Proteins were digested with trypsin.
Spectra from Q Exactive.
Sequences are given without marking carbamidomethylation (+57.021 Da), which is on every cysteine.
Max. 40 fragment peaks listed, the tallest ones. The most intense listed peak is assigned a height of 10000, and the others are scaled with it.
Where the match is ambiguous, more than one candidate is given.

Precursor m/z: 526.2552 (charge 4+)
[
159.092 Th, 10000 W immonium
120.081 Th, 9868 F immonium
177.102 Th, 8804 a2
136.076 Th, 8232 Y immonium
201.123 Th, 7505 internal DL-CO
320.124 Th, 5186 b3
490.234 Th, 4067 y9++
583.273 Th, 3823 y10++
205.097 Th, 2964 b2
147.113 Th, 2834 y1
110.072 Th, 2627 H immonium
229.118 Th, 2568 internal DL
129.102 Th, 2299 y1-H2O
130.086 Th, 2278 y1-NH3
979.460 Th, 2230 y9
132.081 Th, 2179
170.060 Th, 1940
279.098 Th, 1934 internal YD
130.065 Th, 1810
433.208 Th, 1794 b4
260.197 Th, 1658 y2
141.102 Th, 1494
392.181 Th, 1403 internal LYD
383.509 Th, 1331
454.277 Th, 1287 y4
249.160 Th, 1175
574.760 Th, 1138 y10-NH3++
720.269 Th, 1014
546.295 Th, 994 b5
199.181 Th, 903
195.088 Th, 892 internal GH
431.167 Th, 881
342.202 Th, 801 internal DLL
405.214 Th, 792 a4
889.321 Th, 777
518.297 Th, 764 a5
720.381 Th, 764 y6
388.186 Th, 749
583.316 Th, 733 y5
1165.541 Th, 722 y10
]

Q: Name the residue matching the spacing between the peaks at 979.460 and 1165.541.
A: The difference is 186.081, which corresponds to tryptophan (W), residue mass 186.079.

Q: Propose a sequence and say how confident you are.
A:
#1 GFDLLYDIWGSDHEGHIK 99%

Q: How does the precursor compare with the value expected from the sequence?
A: The error is +0.6 ppm relative to the theoretical m/z of 526.2549.

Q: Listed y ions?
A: y1, y2, y4, y5, y6, y9 and y10.

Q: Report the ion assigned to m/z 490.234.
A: What appears at m/z 490.234 is y9++, namely the last 9 residues (GSDHEGHIK), charge 2+.